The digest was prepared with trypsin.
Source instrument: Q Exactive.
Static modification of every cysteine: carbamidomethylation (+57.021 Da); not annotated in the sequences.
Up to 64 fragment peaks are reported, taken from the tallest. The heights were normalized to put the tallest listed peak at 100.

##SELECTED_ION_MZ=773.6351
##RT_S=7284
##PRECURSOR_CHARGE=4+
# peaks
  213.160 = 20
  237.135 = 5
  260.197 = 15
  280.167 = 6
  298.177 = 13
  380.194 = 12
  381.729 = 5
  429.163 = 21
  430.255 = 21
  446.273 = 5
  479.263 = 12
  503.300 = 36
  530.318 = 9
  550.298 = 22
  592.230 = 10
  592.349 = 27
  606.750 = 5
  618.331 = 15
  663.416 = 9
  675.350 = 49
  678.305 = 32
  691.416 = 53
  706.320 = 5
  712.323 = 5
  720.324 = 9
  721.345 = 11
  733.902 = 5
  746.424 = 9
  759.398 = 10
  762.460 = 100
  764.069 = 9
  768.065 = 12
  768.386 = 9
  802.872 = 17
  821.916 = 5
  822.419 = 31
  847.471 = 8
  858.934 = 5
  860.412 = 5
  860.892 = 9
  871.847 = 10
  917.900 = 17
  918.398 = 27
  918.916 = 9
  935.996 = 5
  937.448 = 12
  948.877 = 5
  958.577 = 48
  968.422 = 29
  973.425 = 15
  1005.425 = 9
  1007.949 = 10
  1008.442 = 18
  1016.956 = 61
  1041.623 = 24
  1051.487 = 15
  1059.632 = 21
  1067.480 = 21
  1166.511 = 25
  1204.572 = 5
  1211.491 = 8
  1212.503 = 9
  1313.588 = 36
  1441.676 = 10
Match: LVLEHVAPVTPTDDYKFDNDFGN(+0.98)GWLK
Assignment confidence: 99%
Modified residues: deamidation on N23; Intensity explained: 81%; Bond coverage: 21 of 26; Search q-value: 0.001; Order not fixed by the main ion series: L1-V2, L3-H5, L26-K27
Marked peaks:
213.160: b2
237.135: internal HV
260.197: y2
280.167: internal PVT-H2O
298.177: internal PVT
380.194: internal LEH
381.729: b7²⁺
429.163: internal PTDD
430.255: b8²⁺
446.273: y3
479.263: internal VLEH
503.300: y4
530.318: b10²⁺
592.230: internal PTDDY
592.349: b5
618.331: y5
675.350: y6
678.305: y17³⁺
691.416: b6
720.324: internal PTDDYK
721.345: y12²⁺
762.460: b7
802.872: y13²⁺
822.419: y7
917.900: y15²⁺
918.398: y15²⁺ M+1
937.448: y8
958.577: b9
968.422: y16²⁺
1007.949: y17-H2O²⁺
1008.442: y17-NH3²⁺
1016.956: y17²⁺
1041.623: b10-H2O
1051.487: y9
1059.632: b10
1067.480: y18²⁺
1166.511: y10
1313.588: y11
1441.676: y12